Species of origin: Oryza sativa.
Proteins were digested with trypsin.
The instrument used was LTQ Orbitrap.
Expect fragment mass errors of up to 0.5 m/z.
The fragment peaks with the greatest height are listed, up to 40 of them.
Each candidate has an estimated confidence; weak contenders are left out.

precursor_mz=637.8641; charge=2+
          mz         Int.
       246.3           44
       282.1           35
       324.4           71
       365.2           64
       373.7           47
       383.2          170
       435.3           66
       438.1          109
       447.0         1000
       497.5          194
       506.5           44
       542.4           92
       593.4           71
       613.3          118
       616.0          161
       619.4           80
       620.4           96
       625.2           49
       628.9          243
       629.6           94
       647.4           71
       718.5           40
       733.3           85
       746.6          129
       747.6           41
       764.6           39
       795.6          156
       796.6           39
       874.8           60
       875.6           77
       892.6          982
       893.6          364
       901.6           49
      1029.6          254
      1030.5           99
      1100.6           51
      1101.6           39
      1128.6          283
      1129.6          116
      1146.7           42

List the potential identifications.
1) [-17.0265]-QVATPPRPAQVK 0.99

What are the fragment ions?
- 246.3: y2+
- 542.4: y5+
- 795.6: y7+
- 892.6: y8+
- 447.0: y8++
- 497.5: y9++
- 282.1: b3+
- 383.2: b4+
- 733.3: b7+
- 901.6: b9+
- 1029.6: b10+
- 1128.6: b11+
- 875.6: y8-NH3+
- 1146.7: y11-NH3+
- 365.2: b4-H2O+
- 1100.6: a11+
- 628.9: precursor-H2O++
- 796.6: y7+ isotope
- 893.6: y8+ isotope
- 1030.5: b10+ isotope
- 1129.6: b11+ isotope

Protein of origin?
Uncharacterized protein (OsJ_08332, B9F2X6), residues 1593 to 1604 (other genes whose proteins hold it: 1).

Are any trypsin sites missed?
It has none.

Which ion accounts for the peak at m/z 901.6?
What appears at m/z 901.6 is b9+, namely the first 9 residues (QVATPPRPA), charge 1+.

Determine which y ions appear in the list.
y2, y5, y7, y8 and y9.